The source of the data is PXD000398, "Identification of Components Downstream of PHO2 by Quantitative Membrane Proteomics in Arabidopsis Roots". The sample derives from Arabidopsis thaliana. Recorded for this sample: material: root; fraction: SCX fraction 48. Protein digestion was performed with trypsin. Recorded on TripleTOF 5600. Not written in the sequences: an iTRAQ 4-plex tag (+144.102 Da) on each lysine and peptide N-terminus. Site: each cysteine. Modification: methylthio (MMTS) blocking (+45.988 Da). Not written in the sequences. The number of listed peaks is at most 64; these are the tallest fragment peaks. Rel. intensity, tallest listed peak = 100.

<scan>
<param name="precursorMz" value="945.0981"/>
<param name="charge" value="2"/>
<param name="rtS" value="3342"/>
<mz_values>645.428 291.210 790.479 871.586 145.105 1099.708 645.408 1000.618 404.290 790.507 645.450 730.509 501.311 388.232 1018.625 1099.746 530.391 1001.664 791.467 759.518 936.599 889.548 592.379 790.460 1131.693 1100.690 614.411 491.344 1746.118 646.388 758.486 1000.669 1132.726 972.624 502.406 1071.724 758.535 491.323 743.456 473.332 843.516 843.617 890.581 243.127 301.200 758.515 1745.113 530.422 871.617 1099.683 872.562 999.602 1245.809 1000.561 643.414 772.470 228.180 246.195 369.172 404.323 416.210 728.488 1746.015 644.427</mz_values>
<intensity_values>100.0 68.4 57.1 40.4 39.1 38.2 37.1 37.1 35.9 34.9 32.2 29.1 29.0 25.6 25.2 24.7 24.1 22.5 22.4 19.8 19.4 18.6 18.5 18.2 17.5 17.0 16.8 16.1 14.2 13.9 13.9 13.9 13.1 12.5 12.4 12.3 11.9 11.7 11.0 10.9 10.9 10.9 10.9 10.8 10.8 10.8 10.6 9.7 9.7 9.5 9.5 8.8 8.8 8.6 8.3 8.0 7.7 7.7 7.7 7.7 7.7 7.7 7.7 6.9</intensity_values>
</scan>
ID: IKDILEVPTTSLK
Estimated confidence: firm, 99%
PTMs: only the fixed ones
Mass error: +10.9 ppm
Cleavages seen: 10 of 12
Protein's organism: Arabidopsis thaliana
Precursor neutral mass: 1888.182 Da
Interpreted peaks: y1 = 291.210, y6 = 790.479, b5 = 871.586, b7 = 1099.708, b3 = 645.408, b6 = 1000.618, a4 = 730.509, int. KDI = 501.311, b2 = 530.391, b12-NH3^2 = 791.467, y7 = 889.548, y4 = 592.379, y9 = 1131.693, y3 = 491.323, b11^2 = 743.456, b4 = 758.515, y8-H2O = 1000.561, y6-H2O = 772.470